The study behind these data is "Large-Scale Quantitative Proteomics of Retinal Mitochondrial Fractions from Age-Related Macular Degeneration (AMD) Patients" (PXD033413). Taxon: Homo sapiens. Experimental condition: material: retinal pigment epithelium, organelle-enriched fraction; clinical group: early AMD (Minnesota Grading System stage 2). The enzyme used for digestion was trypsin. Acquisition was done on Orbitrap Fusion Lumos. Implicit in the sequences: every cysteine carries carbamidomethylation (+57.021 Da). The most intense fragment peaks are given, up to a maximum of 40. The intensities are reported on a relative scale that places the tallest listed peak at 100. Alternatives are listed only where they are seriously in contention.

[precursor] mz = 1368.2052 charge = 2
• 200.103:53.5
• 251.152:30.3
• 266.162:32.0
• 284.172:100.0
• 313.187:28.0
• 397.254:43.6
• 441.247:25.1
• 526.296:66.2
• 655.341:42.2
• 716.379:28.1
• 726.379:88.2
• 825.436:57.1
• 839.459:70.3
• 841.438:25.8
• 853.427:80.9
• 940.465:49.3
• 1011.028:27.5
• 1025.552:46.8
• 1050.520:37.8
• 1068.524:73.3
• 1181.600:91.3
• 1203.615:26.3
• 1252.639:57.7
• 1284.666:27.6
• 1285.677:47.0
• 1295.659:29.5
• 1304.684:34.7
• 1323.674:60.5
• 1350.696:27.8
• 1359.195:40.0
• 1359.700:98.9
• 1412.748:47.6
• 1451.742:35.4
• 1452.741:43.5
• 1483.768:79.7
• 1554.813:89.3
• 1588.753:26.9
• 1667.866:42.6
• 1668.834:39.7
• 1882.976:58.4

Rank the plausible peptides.
AQIQQFHSQIAAQTSASVLAEELHK 99%

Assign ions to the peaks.
200.103 (b2) | 251.152 (internal-LH) | 266.162 (y2-H2O) | 284.172 (y2) | 313.187 (b3) | 397.254 (y3) | 441.247 (b4) | 526.296 (y4) | 655.341 (y5) | 716.379 (b6) | 726.379 (y6) | 825.436 (y16-H2O++) | 839.459 (y7) | 853.427 (b7) | 940.465 (b8) | 1025.552 (y9) | 1050.520 (b9-H2O) | 1068.524 (b9) | 1181.600 (b10) | 1203.615 (y22-NH3++) | 1252.639 (b11) | 1284.666 (y12) | 1323.674 (b12) | 1359.195 (parent-H2O++) | 1359.700 (parent-NH3++) | 1412.748 (y13) | 1451.742 (b13) | 1452.741 (b13 isotope) | 1483.768 (y14) | 1554.813 (y15) | 1667.866 (y16) | 1882.976 (y18)

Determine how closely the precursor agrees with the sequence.
Calculated m/z: 1368.2092; error: -2.9 ppm.

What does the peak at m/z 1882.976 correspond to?
At m/z 1882.976: y18, corresponding to the last 18 residues (SQIAAQTSASVLAEELHK), charge 1+.

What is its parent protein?
Kinectin (KTN1, Q86UP2), residues 583 to 607.

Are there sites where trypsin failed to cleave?
Missed cleavages: none.